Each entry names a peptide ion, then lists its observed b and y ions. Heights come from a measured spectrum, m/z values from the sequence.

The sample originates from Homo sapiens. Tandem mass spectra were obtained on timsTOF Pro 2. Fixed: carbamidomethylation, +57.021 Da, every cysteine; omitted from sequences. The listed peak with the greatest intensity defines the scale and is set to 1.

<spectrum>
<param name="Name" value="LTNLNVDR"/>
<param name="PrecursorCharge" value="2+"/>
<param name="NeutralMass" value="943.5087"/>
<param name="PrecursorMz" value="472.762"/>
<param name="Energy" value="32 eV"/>
<msms>
<p mz="329.182" RelativeIntensity="0.82" ion="b3"/>
<p mz="389.214" RelativeIntensity="1.00" ion="y3"/>
<p mz="503.257" RelativeIntensity="1.00" ion="y4"/>
<p mz="616.341" RelativeIntensity="0.92" ion="y5"/>
<p mz="730.384" RelativeIntensity="0.42" ion="y6"/>
<p mz="831.432" RelativeIntensity="0.12" ion="y7"/>
</msms>
</spectrum>

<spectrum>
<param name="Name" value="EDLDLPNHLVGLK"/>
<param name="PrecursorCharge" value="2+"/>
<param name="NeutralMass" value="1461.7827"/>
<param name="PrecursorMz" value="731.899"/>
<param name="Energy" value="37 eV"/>
<msms>
<p mz="317.218" RelativeIntensity="0.47" ion="y3"/>
<p mz="416.287" RelativeIntensity="0.63" ion="y4"/>
<p mz="473.188" RelativeIntensity="1.00" ion="b4"/>
<p mz="586.272" RelativeIntensity="0.56" ion="b5"/>
<p mz="666.430" RelativeIntensity="0.47" ion="y6"/>
<p mz="877.525" RelativeIntensity="0.52" ion="y8"/>
<p mz="990.609" RelativeIntensity="0.29" ion="y9"/>
<p mz="1047.510" RelativeIntensity="0.41" ion="b9"/>
<p mz="1146.579" RelativeIntensity="0.19" ion="b10"/>
</msms>
</spectrum>

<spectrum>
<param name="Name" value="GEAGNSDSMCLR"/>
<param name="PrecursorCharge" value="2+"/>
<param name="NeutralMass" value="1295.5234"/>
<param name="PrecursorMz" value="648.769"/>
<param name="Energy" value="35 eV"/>
<msms>
<p mz="288.203" RelativeIntensity="0.40" ion="y2"/>
<p mz="429.173" RelativeIntensity="0.28" ion="b5"/>
<p mz="448.234" RelativeIntensity="0.53" ion="y3"/>
<p mz="516.205" RelativeIntensity="0.67" ion="b6"/>
<p mz="579.274" RelativeIntensity="0.31" ion="y4"/>
<p mz="631.232" RelativeIntensity="0.67" ion="b7"/>
<p mz="666.306" RelativeIntensity="1.00" ion="y5"/>
<p mz="718.264" RelativeIntensity="0.17" ion="b8"/>
<p mz="781.333" RelativeIntensity="0.37" ion="y6"/>
<p mz="868.365" RelativeIntensity="0.43" ion="y7"/>
<p mz="982.408" RelativeIntensity="0.33" ion="y8"/>
<p mz="1039.430" RelativeIntensity="0.39" ion="y9"/>
<p mz="1110.467" RelativeIntensity="0.39" ion="y10"/>
</msms>
</spectrum>

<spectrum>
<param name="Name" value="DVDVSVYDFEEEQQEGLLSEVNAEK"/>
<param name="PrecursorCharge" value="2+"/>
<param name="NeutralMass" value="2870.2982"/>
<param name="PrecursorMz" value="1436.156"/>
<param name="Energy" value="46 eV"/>
<msms>
<p mz="347.193" RelativeIntensity="0.89" ion="y3"/>
<p mz="461.235" RelativeIntensity="0.61" ion="y4"/>
<p mz="560.304" RelativeIntensity="0.51" ion="y5"/>
<p mz="689.346" RelativeIntensity="0.63" ion="y6"/>
<p mz="776.378" RelativeIntensity="0.41" ion="y7"/>
<p mz="889.463" RelativeIntensity="0.52" ion="y8"/>
<p mz="1040.457" RelativeIntensity="0.48" ion="b9"/>
<p mz="1444.728" RelativeIntensity="1.00" ion="y13"/>
<p mz="1573.770" RelativeIntensity="0.64" ion="y14"/>
</msms>
</spectrum>

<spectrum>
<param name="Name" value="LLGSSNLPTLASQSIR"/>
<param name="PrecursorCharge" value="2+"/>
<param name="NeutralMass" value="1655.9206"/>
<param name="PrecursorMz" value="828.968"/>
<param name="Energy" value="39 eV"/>
<msms>
<p mz="572.304" RelativeIntensity="0.29" ion="b6"/>
<p mz="685.388" RelativeIntensity="0.24" ion="b7"/>
<p mz="782.441" RelativeIntensity="0.26" ion="b8"/>
<p mz="875.495" RelativeIntensity="0.34" ion="y8"/>
<p mz="972.547" RelativeIntensity="1.00" ion="y9"/>
<p mz="1085.631" RelativeIntensity="0.23" ion="y10"/>
</msms>
</spectrum>